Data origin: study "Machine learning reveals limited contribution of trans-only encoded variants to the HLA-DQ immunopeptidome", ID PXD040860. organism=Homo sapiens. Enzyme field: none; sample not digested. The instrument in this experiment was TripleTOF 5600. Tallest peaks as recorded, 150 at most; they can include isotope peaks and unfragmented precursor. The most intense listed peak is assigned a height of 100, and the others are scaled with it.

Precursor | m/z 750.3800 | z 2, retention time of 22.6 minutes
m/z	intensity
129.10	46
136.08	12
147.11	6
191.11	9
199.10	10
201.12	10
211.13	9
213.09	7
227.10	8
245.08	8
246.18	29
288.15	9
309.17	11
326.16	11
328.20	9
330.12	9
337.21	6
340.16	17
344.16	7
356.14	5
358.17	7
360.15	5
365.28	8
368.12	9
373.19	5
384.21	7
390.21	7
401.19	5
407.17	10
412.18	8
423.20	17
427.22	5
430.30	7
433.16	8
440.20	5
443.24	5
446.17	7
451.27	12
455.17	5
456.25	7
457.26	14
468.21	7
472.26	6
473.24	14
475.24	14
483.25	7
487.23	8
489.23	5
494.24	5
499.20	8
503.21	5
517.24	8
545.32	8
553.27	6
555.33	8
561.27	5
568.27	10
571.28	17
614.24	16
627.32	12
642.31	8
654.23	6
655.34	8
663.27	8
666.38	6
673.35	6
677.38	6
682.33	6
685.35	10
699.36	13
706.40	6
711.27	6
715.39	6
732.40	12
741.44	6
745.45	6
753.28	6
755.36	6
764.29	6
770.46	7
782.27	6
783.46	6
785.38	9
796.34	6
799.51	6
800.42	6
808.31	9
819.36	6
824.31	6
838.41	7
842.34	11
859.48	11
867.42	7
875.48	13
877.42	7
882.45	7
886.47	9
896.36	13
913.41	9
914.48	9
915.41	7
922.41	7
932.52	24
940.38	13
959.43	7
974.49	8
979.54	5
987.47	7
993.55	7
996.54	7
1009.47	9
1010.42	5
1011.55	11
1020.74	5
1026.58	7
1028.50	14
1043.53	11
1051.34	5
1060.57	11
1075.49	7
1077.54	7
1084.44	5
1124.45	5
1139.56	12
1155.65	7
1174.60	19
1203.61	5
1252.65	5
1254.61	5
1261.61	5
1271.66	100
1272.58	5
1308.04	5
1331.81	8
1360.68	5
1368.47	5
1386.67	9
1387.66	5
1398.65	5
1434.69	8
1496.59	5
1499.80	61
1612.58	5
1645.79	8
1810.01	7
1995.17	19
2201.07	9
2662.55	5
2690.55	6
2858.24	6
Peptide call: IDPNQGCNLDAIKV [very high, 99%]
Elemental formula: C63H106N18O22S; Precursor mass error: +0.3 ppm; Explained intensity: 28%; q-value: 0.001; Protein: Collagen alpha-1(I) chain (COL1A1, P02452); Species: Homo sapiens; Precursor neutral mass: 1498.745 Da; Residues whose order the peaks leave open: C7-N8, A11-I12, K13-V14
Assigned peaks: 201.12 = a2, 246.18 = y2, 326.16 = b3, 340.16 = int PNQ, 423.20 = b4-NH3, 430.30 = y4, 440.20 = b4, 446.17 = int CNLD, 545.32 = y5, 568.27 = b5, 614.24 = int PNQGCN, 627.32 = y12-H2O++, 685.35 = y13-NH3++, 711.27 = b7-NH3, 824.31 = b8-H2O, 842.34 = b8, 875.48 = y8, 914.48 = y9-H2O, 932.52 = y9, 1043.53 = y10-NH3, 1060.57 = y10, 1124.45 = b11-NH3, 1174.60 = y11, 1254.61 = b12, 1271.66 = y12, 1386.67 = y13, 1387.66 = y13 isotope